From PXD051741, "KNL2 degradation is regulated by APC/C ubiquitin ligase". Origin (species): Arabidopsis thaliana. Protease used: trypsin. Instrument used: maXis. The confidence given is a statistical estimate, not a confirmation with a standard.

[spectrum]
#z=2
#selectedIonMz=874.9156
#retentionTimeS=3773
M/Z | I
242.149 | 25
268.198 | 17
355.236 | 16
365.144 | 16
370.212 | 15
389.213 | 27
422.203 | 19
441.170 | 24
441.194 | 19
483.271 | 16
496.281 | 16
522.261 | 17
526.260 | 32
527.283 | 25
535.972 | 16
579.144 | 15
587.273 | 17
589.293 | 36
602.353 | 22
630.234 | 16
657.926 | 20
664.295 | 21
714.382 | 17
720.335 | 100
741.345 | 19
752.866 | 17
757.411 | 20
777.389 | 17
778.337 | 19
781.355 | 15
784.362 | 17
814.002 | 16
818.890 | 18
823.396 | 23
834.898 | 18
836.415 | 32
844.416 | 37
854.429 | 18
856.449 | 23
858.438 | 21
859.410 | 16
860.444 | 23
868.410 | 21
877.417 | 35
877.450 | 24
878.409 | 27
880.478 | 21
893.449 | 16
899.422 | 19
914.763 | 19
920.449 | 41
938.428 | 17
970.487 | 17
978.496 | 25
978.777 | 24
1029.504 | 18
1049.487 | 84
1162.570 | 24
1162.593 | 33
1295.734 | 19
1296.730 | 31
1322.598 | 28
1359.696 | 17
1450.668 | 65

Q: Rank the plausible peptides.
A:
1. GLQQC[+57.0215]IETVMAEVDR, probability 99%

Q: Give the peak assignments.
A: [(720.34, "y6"), (1049.49, "y9"), (1450.67, "y12"), (920.45, "y8"), (589.29, "y5"), (1322.60, "y11"), (389.21, "y3"), (1162.57, "y10"), (1029.50, "b9"), (781.36, "y13-NH3^2")]

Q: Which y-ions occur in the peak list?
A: y3, y5, y6, y8, y9, y10, y11 and y12.

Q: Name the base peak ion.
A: Assignment for m/z 720.335: y6, i.e. the last 6 residues (MAEVDR), charge 1+.

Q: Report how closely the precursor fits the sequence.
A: The calculated value is m/z 874.9189, and the resulting error is -3.8 ppm.

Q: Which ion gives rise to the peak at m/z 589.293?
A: mz=589.293; ion=y5; description=the last 5 residues (AEVDR), charge 1+